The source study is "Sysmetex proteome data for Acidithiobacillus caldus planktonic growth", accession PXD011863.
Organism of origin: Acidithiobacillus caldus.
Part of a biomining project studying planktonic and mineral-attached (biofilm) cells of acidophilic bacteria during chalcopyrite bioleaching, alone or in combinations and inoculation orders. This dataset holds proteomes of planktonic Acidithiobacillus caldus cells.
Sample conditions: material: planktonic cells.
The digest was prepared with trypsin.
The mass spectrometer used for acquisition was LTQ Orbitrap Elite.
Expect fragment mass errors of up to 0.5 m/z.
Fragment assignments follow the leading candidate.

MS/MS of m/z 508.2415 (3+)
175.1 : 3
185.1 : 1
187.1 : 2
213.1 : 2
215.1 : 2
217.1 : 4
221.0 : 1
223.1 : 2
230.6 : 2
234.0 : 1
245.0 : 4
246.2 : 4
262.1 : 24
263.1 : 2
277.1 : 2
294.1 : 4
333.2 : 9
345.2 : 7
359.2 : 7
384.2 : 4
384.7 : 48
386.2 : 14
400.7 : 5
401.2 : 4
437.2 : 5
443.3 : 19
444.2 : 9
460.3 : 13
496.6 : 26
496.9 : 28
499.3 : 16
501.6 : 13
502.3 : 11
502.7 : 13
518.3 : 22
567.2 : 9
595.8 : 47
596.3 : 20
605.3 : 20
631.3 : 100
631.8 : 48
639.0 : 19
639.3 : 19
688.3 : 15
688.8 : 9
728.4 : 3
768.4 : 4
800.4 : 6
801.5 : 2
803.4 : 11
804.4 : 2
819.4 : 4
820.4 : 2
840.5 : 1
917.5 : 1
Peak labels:
175.1 y1+
359.2 y3+
460.3 y4+
567.2 y10++
595.8 y11++
631.3 y12++
688.3 y13++
262.1 b2+
333.2 b3+
639.3 b12++
443.3 y4-NH3+
245.0 b2-NH3+
Candidates:
1) FNAGEGKDDETLAR (confidence 0.99)
PTMs: none; Formula: C63H99N19O25; Matched intensity: 40%; Backbone bonds with an ion: 8 of 13; Protein match: Phosphoglycerate kinase (pgk, A0A1E7YWR9); Protein positions: 120-133; Residues whose order the peaks leave open: E5-E10